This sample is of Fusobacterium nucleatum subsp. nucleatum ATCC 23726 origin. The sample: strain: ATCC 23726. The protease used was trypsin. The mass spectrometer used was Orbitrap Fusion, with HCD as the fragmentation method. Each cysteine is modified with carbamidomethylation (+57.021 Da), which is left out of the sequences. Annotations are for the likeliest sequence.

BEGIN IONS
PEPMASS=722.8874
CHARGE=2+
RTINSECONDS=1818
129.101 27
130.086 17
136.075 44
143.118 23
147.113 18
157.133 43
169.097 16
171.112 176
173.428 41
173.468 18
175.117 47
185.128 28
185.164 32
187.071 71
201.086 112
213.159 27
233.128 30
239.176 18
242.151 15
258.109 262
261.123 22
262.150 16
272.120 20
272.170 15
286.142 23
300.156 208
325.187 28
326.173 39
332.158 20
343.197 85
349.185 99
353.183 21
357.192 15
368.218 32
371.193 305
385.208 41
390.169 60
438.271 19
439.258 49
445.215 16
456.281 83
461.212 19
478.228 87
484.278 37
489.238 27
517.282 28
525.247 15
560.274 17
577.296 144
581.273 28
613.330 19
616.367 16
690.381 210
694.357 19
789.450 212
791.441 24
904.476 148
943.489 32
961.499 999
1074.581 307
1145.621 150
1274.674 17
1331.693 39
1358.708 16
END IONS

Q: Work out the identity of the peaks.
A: [(175.117, "y1"), (262.150, "y2"), (349.185, "y3"), (478.228, "y4"), (577.296, "y5"), (690.381, "y6"), (789.450, "y7"), (904.476, "y8"), (961.499, "y9"), (1074.581, "y10"), (1145.621, "y11"), (1274.674, "y12"), (1331.693, "y13"), (171.112, "b2"), (300.156, "b3"), (371.193, "b4"), (484.278, "b5"), (332.158, "y3-NH3"), (560.274, "y5-NH3"), (943.489, "y9-H2O"), (353.183, "b4-H2O"), (143.118, "a2"), (343.197, "a4"), (456.281, "a5"), (157.133, "int(AI-CO)"), (185.128, "int(AI)"), (185.164, "int(VI-CO)"), (187.071, "int(GE)"), (201.086, "int(EA)"), (213.159, "int(VI)"), (242.151, "int(AIG)"), (258.109, "int(GEA)"), (286.142, "int(IGD)"), (385.208, "int(IGDV)")]

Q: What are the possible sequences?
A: LGEAIGDVIVESSR [high, 99%]

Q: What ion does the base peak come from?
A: m/z 961.499, ion y9, the last 9 residues (GDVIVESSR), charge 1+.

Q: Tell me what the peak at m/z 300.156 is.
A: That's b3 at m/z 300.156, in other words the first 3 residues (LGE), charge 1+.